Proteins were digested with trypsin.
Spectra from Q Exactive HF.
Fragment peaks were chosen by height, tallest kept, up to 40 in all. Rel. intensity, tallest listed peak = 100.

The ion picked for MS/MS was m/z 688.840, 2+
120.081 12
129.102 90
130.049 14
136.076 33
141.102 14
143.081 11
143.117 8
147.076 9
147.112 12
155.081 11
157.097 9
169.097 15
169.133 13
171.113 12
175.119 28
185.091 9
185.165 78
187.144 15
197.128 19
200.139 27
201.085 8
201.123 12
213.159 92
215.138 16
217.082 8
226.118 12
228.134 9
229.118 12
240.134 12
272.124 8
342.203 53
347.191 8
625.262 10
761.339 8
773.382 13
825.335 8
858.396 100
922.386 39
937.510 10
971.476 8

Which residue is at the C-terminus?
R, arginine.

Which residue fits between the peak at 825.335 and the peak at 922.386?
It works out to 97.051, which fits proline (P) (residue mass 97.053).

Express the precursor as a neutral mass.
The value is 1375.665 Da, the product of (m/z − 1.00728) and 2.

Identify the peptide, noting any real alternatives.
LVEIPAESSM(+15.99)ER
Certainty: 0.99

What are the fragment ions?
175.119,y1
625.262,y5
825.335,y7
922.386,y8
213.159,b2
342.203,b3
761.339,y7-CH4SO
858.396,y8-CH4SO
971.476,y9-CH4SO
185.165,a2

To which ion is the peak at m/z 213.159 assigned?
The ion at m/z 213.159 is b2, corresponding to the first 2 residues (LV), charge 1+.

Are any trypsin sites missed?
Zero missed sites.